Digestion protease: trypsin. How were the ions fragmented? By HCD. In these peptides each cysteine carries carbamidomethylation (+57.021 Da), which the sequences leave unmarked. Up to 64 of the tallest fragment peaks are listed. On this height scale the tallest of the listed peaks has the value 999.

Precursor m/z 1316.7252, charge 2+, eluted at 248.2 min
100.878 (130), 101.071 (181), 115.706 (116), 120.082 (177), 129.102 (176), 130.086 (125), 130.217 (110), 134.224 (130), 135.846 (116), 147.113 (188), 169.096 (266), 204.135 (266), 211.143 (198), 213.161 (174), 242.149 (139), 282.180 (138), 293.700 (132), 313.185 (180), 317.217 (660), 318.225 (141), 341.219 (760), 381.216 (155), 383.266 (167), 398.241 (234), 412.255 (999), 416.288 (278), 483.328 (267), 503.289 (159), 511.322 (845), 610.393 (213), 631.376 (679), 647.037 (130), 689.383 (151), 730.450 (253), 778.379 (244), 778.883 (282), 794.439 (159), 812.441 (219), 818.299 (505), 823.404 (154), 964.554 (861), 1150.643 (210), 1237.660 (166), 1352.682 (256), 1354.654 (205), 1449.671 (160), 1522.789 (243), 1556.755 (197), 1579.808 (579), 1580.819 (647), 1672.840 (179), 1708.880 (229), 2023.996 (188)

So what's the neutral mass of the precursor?
Take the m/z, subtract 1.00728, multiply what remains by 2, and you get 2631.436 Da.

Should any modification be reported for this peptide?
No reportable modification.

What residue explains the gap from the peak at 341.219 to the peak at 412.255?
The gap comes to 71.036. The residue that fits is alanine (A), residue mass 71.037.

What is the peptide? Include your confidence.
VLQAVVDSLQGGLDSSVSFVSQVLGK (probable)

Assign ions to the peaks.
[(101.071, "immonium Q"), (120.082, "immonium F"), (129.102, "y1-18"), (130.086, "y1-17"), (147.113, "y1"), (204.135, "y2"), (213.161, "b2"), (242.149, "int. LQ"), (313.185, "int. LQA"), (317.217, "y3"), (341.219, "b3"), (398.241, "int. QAVV"), (412.255, "b4"), (416.288, "y4"), (483.328, "a5"), (511.322, "b5"), (610.393, "b6"), (631.376, "y6"), (730.450, "y7"), (794.439, "b8-18"), (812.441, "b8"), (964.554, "y9"), (1150.643, "y11"), (1237.660, "y12"), (1352.682, "y13"), (1522.789, "y15"), (1579.808, "y16"), (1580.819, "y16+i")]

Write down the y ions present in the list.
y1, y2, y3, y4, y6, y7, y9, y11, y12, y13, y15 and y16.

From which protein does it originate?
Telomere length regulation protein TEL2 homolog (TELO2, Q9Y4R8), residues 195 to 220.